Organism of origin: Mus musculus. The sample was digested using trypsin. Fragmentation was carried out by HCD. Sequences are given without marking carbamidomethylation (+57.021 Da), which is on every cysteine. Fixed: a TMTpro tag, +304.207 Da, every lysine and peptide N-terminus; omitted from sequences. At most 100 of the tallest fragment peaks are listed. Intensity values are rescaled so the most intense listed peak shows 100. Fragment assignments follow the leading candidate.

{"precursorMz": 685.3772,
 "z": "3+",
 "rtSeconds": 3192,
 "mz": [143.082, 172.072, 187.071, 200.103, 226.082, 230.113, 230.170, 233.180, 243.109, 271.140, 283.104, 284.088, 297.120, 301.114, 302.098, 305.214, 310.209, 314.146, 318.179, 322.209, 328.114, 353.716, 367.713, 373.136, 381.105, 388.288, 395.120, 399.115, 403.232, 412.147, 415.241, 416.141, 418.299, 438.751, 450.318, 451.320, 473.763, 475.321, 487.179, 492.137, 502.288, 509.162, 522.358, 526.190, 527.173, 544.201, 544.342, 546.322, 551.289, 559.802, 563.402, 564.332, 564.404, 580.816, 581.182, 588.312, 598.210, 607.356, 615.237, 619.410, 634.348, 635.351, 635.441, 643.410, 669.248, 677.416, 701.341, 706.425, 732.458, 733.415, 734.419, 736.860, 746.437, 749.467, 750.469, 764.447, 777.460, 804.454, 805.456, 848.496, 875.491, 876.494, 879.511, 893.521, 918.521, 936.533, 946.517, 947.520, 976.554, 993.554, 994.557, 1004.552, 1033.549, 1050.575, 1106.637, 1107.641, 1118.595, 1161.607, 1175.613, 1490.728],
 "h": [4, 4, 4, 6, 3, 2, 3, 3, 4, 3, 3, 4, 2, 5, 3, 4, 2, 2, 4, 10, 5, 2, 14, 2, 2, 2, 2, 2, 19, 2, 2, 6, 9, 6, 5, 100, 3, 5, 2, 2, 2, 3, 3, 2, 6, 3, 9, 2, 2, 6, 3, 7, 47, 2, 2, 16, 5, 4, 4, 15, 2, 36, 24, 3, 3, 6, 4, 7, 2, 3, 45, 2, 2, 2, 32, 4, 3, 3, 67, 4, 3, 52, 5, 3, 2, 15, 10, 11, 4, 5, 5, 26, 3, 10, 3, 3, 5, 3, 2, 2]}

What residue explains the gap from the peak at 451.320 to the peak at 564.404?
The observed gap, 113.084, agrees with the residue mass of leucine or isoleucine (L/I), 113.084.

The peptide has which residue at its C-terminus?
Lysine, written K.

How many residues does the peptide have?
Residue count: 14.

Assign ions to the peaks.
451.320 = y1 | 564.404 = y2 | 635.441 = y3 | 750.469 = y4 | 879.511 = y5 | 936.533 = y6 | 1050.575 = y7 | 418.299 = b1 | 475.321 = b2 | 635.351 = b3 | 734.419 = b4 | 805.456 = b5 | 876.494 = b6 | 1004.552 = b7 | 1118.595 = b8 | 1175.613 = b9 | 1490.728 = b12 | 732.458 = y4-H2O | 918.521 = y6-H2O | 1033.549 = y7-NH3 | 1161.607 = y8-NH3 | 580.816 = y8-H2O^2 | 607.356 = a3 | 706.425 = a4 | 777.460 = a5 | 848.496 = a6 | 976.554 = a7 | 143.082 = int(AA) | 172.072 = int(NG) | 187.071 = int(GE) | 200.103 = int(AQ) | 243.109 = int(QN) | 271.140 = int(AAQ) | 283.104 = int(NGE-H2O) | 284.088 = int(GED-H2O) | 301.114 = int(NGE) | 302.098 = int(GED) | 314.146 = int(AQN) | 373.136 = int(GEDA) | 416.141 = int(NGED) | 305.214 = cleaved tag

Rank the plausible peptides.
LGCVAAQNGEDAIK, probability 99%
Likely interfering peptide: ATSISTQLPDDPAK/3 at m/z 684.72, with 522.358 = y2 | 564.332 = b3 | 619.410 = y3 | 677.416 = b4 | 764.447 = b5 | 946.517 = y6 | 993.554 = b7 | 1106.637 = b8